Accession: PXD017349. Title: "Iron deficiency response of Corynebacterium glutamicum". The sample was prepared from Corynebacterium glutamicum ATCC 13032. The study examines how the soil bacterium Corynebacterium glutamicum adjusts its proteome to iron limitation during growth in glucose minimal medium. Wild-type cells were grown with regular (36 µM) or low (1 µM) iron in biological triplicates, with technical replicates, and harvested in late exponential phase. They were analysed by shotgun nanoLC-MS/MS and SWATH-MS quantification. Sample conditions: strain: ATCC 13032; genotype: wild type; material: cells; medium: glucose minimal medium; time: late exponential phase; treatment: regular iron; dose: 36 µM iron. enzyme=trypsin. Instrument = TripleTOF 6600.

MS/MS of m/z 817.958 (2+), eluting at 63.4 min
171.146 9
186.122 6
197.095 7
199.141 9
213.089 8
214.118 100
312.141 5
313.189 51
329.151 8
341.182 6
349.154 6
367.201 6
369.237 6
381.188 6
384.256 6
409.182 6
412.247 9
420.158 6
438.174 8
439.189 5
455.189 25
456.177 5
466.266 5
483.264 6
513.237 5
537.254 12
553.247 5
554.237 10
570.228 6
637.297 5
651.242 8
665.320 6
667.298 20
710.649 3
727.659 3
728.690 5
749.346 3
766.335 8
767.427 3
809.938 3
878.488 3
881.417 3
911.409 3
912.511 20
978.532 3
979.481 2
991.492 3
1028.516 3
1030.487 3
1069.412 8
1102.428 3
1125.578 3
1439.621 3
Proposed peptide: VNVVVPDPGANDVIVK
Assignment confidence: very likely
Calculated mass: 1633.9039 Da
Intensity explained: 48%
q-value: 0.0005
Protein match: Zn-dependent alcohol dehydrogenases, class III (Cgl0319, Q8NTI8)
Location: 20-35
Protein's organism: Corynebacterium glutamicum
Neutral mass: 1633.901 Da
Peak identities: 912.511 y9, 214.118 b2, 313.189 b3, 412.247 b4, 197.095 b2-NH3, 186.122 a2, 213.089 internal PD, 455.189 internal PGAND